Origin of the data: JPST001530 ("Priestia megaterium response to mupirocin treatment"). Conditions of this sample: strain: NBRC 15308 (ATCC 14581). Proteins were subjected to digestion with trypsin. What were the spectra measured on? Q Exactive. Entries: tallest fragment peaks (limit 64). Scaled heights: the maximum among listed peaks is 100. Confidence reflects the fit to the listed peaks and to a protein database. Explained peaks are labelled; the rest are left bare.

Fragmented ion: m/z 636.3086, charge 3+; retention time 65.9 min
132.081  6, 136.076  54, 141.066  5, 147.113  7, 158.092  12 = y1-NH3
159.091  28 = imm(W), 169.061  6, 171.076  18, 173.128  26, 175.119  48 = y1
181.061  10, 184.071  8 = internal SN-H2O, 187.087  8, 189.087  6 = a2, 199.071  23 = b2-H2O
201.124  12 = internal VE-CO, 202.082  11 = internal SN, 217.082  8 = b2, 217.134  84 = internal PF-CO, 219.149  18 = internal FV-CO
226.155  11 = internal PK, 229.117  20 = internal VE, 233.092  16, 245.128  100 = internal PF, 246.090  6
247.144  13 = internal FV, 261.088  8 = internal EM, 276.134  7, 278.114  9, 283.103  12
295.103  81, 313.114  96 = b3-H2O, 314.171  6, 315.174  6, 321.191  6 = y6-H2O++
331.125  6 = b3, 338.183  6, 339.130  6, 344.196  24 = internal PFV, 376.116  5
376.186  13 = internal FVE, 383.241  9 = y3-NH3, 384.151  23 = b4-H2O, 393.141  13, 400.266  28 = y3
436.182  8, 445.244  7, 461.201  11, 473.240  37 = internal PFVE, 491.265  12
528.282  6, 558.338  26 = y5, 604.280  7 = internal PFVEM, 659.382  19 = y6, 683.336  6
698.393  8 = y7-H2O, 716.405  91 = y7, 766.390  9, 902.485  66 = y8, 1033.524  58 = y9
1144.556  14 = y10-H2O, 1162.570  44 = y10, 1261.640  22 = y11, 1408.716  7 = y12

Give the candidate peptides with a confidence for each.
ESNAPFVEMWGTGTPKR
Probability correct: 99%

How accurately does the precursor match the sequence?
Since the calculated m/z is 636.3087, the error works out to -0.2 ppm.